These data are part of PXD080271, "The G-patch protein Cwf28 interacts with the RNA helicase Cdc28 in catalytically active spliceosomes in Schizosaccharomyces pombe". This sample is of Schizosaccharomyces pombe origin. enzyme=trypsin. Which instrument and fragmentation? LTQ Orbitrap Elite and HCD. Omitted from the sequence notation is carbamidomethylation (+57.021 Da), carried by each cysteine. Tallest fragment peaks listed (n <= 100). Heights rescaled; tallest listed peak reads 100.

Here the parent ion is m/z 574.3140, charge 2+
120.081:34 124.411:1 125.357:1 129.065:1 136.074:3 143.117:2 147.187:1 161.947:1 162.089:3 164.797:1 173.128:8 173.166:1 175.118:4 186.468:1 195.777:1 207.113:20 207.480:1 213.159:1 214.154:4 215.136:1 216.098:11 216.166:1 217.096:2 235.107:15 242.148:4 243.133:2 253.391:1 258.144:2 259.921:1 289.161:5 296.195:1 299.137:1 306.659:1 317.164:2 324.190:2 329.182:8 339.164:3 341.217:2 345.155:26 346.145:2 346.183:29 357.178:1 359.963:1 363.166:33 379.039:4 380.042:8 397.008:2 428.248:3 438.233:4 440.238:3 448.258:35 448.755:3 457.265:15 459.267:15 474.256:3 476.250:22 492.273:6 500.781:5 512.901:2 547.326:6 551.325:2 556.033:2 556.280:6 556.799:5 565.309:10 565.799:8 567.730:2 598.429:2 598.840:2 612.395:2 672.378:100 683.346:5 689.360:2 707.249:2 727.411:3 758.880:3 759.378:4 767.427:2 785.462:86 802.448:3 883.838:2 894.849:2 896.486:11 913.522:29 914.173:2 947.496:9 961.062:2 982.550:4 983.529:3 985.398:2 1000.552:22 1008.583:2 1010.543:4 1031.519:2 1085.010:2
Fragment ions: 120.08 = immonium F; 175.12 = y1; 207.11 = a2; 213.16 = internal LV; 214.15 = internal QL-CO; 216.10 = internal SQ; 217.10 = b2-H2O; 235.11 = b2; 242.15 = internal QL; 289.16 = y2; 329.18 = internal SQL; 341.22 = internal QLV; 345.16 = b3-H2O; 346.18 = y3; 363.17 = b3; 428.25 = internal SQLV; 448.26 = a4; 448.76 = y8-NH3++; 457.27 = y8++; 459.27 = y4; 476.25 = b4; 500.78 = y9++; 556.28 = y5-NH3; 565.31 = parent-H2O++; 565.80 = parent-NH3++; 672.38 = y6; 689.36 = b6; 785.46 = y7; 802.45 = b7; 896.49 = y8-NH3; 913.52 = y8; 982.55 = y9-H2O; 983.53 = y9-NH3; 1000.55 = y9
Candidates, best first: {"FSQLVNLGNR": "99%"}
Chemical formula: C50H82N16O15
Theoretical neutral mass: 1146.6146 Da
Backbone bonds with an ion: 8 of 9
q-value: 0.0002
Organism: Schizosaccharomyces pombe
Measured neutral mass: 1146.613 Da